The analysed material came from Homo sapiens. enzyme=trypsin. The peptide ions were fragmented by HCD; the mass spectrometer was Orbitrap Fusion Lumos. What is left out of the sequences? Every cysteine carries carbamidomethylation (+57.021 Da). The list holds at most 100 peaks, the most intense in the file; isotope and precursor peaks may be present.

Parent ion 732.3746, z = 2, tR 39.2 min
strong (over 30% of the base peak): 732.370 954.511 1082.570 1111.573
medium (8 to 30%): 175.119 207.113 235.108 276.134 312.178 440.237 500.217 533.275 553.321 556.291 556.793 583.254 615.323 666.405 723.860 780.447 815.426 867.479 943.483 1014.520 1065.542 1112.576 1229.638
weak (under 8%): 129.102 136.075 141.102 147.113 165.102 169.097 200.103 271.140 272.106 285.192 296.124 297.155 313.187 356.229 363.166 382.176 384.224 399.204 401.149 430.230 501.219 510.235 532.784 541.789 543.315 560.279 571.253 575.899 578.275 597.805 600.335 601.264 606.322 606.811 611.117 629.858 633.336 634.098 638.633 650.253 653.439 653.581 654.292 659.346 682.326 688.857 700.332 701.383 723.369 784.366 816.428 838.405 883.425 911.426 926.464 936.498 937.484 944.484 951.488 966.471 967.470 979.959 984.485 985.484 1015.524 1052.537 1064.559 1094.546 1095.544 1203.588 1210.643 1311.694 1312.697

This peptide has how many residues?
12 residues.

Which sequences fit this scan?
1. SFFQSSNLIQHR | 0.99

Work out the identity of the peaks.
y1+	175.12
a2+	207.11
b2+	235.11
FQ internal	276.13
y2+	312.18
FQS internal	363.17
b3+	382.18
y3+	440.24
b4+	510.24
y9-H2O++	532.78
y9-NH3++	533.28
y9++	541.79
y4+	553.32
y10-H2O++	606.32
y10-NH3++	606.81
y10++	615.32
y5+	666.41
y11++	688.86
prec-H2O++	723.37
prec-NH3++	723.86
prec++	732.37
y6+	780.45
y7+	867.48
a8+	883.43
b8+	911.43
y8-H2O+	936.50
y8-NH3+	937.48
y8+	954.51
y9-H2O+	1064.56
y9-NH3+	1065.54
y9+	1082.57
y10+	1229.64

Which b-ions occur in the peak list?
b2, b3, b4 and b8.

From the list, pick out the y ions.
y1, y2, y3, y4, y5, y6, y7, y8, y9, y10 and y11.

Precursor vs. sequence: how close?
Against the calculated m/z of 732.3731, the error is +2.0 ppm.